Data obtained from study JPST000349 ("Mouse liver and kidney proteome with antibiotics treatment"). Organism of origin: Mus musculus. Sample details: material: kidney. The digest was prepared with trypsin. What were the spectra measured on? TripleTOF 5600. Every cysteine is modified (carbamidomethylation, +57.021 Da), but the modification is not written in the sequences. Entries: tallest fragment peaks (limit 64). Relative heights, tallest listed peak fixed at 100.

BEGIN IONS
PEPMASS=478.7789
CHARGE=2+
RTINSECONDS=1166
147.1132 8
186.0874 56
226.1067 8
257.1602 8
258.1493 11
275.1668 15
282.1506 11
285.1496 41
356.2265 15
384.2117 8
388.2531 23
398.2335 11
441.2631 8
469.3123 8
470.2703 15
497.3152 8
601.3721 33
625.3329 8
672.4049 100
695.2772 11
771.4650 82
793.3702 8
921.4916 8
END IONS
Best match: GQVANVIQK
How sure: 99%
Modified residues: none; Matched intensity: 72%; Backbone bonds with an ion: 6 of 8; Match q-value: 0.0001
Annotated peaks: 147.11 = y1 | 186.09 = b2 | 257.16 = a3 | 258.15 = y2-NH3 | 275.17 = y2 | 388.25 = y3 | 469.31 = y4-H2O | 470.27 = parent-NH3 2+ | 601.37 = y5 | 672.40 = y6 | 771.47 = y7